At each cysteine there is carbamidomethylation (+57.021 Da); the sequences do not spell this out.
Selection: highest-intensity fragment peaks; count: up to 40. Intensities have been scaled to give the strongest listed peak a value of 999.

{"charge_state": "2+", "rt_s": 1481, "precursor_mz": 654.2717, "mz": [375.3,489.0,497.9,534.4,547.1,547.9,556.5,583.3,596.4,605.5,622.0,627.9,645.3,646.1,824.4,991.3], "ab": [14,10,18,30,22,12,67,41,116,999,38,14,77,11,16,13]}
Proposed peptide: SQTS(ph)PKGS(ph)LSR
Match confidence: 65%
Alternatives: SQTS(ph)PKGSLS(ph)R (prob. 15%); another sequence or form (prob. 20%)
Localization is not certain.
Interpreted peaks for the leading candidate:
375.3 → y3
547.1 → y9++
605.5 → p-H3PO4++
645.3 → p-H2O++

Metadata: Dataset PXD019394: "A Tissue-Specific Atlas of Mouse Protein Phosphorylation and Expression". Origin (species): Mus musculus. Conditions of this sample: run type: fraction series; material: testis; extract: phosphopeptides, SCX-IMAC enrichment; fraction: 6. The sample was digested using trypsin. Which instrument and fragmentation? LTQ Orbitrap and CID. Expect fragment mass errors of up to 0.5 m/z.